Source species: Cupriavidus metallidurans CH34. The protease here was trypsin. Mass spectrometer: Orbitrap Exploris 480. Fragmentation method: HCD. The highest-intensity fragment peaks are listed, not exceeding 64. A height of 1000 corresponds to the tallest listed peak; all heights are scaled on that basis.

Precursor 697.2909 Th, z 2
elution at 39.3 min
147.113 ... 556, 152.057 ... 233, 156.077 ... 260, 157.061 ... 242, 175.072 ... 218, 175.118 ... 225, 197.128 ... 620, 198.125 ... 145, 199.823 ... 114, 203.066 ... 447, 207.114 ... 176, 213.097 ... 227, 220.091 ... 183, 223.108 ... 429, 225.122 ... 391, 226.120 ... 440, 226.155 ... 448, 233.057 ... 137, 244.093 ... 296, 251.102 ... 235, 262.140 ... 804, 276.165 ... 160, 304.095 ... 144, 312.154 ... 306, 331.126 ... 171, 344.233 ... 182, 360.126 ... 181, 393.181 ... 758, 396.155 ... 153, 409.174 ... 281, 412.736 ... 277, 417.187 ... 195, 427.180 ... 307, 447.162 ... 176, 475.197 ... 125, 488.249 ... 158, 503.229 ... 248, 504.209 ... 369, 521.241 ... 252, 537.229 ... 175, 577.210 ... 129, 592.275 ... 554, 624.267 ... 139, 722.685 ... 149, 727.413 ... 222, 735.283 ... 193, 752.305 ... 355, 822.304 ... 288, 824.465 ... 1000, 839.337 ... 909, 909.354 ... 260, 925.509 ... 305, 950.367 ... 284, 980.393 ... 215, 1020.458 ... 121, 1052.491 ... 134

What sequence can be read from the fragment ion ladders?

Precursor m/z = 697.2909, charge = 2+, neutral mass = 1392.567 Da.

The y ions, taken from the C-terminus, build up from water plus a proton (19.018):
y1 147.113: +128.095 = K
y2 262.140: +115.027 = D
y3 393.181: +131.041 = M
y4 521.241: +128.060 = Q
y5 592.275: +71.034 = A
y6 752.305: +160.030 = C(+57.02)
y7 839.337: +87.032 = S
Taking the last y ion from MH+ leaves 554.24 = a gap (residues unknown)

b series, N-terminal end first, starting from the mass of a proton (1.007):
b 225.122: +224.115 = a gap (residues unknown)
b 312.154: +87.032 = S
b 427.180: +115.026 = D

b 427.180 plus y 839.337 differs from the neutral mass plus two protons by 128.06 = Q

Partial sequence: [224.115]SDQSC[Carbamidomethyl]AQMDK.

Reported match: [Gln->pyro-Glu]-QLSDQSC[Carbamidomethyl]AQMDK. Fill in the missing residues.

224.115: [Gln->pyro-Glu]-QL, 224.116 by calculation
The whole peptide comes to 1392.565 Da, against 1392.567 measured.

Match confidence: 99%
Identified fragments: 147.113: y_1, 175.072: internal-SD-28, 197.128: a_2, 203.066: internal-SD, 207.114: b_2-18, 225.122: b_2, 244.093: internal-DQ, 262.140: y_2, 312.154: b_3, 331.126: internal-SDQ, 393.181: y_3, 409.174: b_4-18, 427.180: b_4, 447.162: internal-QSC[Carbamidomethyl]A, 475.197: y_8-18^2+, 503.229: y_4-18, 504.209: y_4-17, 521.241: y_4, 537.229: b_5-18, 592.275: y_5, 624.267: b_6-18, 735.283: y_6-17, 752.305: y_6, 822.304: y_7-17, 839.337: y_7, 950.367: y_8-17